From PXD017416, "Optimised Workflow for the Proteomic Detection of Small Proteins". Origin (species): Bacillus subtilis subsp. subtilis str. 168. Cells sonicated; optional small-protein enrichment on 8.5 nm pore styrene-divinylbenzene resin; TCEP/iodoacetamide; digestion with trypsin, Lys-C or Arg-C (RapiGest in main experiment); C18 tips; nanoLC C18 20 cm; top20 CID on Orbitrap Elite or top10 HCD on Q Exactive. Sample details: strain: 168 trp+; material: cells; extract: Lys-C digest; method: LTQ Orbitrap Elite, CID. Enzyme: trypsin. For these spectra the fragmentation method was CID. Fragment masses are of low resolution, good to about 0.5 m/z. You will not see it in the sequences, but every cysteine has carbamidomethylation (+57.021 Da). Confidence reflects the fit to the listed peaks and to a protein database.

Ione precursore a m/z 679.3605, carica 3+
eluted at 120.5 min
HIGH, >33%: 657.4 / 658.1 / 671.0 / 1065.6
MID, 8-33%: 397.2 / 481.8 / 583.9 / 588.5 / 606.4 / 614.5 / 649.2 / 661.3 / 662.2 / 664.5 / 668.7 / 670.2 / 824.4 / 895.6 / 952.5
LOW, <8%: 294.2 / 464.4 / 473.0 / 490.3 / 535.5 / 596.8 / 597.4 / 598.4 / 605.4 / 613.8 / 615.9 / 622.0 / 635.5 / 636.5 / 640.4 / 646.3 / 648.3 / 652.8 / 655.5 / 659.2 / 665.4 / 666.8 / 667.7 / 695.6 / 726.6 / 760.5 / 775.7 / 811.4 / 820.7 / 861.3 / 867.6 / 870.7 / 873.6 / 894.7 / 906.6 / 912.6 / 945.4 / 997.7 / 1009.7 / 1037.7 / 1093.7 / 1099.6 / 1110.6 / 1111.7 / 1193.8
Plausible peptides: {"(+43.01)-AGSGVATLGLPDSPGVPEGIAK": "outside chance, 25%"}
Labelled peaks: y6 614.5, y9 867.6, y11^2 535.5, y12^2 583.9, y13^2 640.4, y14^2 668.7, y17^2 811.4, b15^2 662.2, b17^2 760.5, y21-18^2 952.5, b5-18 397.2